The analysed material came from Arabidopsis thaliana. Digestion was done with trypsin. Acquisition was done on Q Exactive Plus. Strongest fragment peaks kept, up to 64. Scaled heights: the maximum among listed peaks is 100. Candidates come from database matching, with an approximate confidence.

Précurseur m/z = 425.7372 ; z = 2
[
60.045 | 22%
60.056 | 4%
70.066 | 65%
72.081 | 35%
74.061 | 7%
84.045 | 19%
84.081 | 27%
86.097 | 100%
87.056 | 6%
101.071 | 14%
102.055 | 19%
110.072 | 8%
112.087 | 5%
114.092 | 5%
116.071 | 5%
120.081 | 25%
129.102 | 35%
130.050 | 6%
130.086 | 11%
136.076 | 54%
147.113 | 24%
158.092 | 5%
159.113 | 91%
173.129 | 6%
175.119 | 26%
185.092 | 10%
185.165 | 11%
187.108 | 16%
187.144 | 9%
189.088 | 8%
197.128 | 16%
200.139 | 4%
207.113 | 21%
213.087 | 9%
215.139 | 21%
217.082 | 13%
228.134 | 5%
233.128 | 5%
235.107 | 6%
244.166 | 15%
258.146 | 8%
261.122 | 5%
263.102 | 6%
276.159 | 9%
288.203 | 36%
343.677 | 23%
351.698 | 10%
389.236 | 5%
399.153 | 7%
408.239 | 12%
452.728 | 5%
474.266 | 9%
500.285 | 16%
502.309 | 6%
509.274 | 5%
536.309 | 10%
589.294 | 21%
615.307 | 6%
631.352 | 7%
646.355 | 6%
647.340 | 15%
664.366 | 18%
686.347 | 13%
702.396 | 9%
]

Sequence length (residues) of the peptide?
Peptide length = 7 residues.

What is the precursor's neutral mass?
Take the m/z, subtract 1.00728, multiply what remains by 2, and you get 849.460 Da.

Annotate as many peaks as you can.
147.113: y1 | 276.159: y2 | 389.236: y3 | 536.309: y4 | 664.366: y5 | 187.108: b2 | 129.102: y1-H2O | 130.086: y1-NH3 | 258.146: y2-H2O | 646.355: y5-H2O | 647.340: y5-NH3 | 686.347: b6-H2O | 60.045: a1 | 159.113: a2 | 72.081: V immonium | 84.045: E-H2O immonium | 84.081: K-NH3 immonium | 86.097: L/I immonium | 101.071: Q immonium | 102.055: E immonium | 120.081: F immonium

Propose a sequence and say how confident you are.
SVQFIEK (confidence 99%)

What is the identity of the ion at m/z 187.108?
m/z 187.108 is assigned as b2, that is, the first 2 residues (SV), charge 1+.

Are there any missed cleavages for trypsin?
Count: 0.

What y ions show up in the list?
y1, y2, y3, y4 and y5.